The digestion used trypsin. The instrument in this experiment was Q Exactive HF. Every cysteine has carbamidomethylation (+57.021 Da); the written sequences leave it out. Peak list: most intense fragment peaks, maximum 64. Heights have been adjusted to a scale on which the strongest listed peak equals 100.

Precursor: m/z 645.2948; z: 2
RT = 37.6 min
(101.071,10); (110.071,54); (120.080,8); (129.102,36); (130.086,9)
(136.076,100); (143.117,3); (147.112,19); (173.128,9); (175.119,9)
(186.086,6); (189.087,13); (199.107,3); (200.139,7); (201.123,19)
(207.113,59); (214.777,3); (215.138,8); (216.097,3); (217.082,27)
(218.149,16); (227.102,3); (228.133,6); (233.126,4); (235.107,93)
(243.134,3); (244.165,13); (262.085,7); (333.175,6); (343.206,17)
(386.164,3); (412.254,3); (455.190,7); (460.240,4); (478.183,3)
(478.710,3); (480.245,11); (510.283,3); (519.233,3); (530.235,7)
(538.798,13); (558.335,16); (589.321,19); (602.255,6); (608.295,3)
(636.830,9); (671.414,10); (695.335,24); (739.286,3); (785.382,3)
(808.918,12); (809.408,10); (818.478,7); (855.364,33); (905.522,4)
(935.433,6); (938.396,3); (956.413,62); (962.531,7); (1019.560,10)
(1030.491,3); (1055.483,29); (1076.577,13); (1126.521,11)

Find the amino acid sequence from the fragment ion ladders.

Precursor m/z = 645.2948, charge = 2+, neutral mass = 1288.575 Da.

y fragments, read from the C-terminus, starting with one water and one proton (19.018):
y1 147.112: +128.094 = K
y2 218.149: +71.037 = A
y3 333.175: +115.026 = D
y4 480.245: +147.070 = F
y6 695.335: +215.090 = a gap that could be N + T, or Q + S
y7 855.364: +160.029 = C(+57.02)
y8 956.413: +101.049 = T
y9 1055.483: +99.070 = V
y10 1126.521: +71.038 = A
Beyond the last y ion, up to the whole peptide (MH+): 163.06 = Y

Partial sequence: YAVTC<gap 215.090>FDAK.

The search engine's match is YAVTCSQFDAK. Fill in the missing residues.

The gap of 215.090 is SQ, calculated 215.091.
Peptide mass: 1288.576 Da (calculated).

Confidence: 99%
Peaks accounted for: 101.071 = Imm-Q, 120.080 = Imm-F, 129.102 = y1-H2O, 130.086 = y1-NH3, 136.076 = Imm-Y, 147.112 = y1, 200.139 = y2-H2O, 201.123 = y2-NH3, 207.113 = a2, 216.097 = int. SQ, 218.149 = y2, 235.107 = b2, 262.085 = int. TC, 333.175 = y3, 478.710 = y8++, 480.245 = y4, 519.233 = y9-H2O++, 695.335 = y6, 855.364 = y7, 938.396 = y8-H2O, 956.413 = y8, 1055.483 = y9, 1126.521 = y10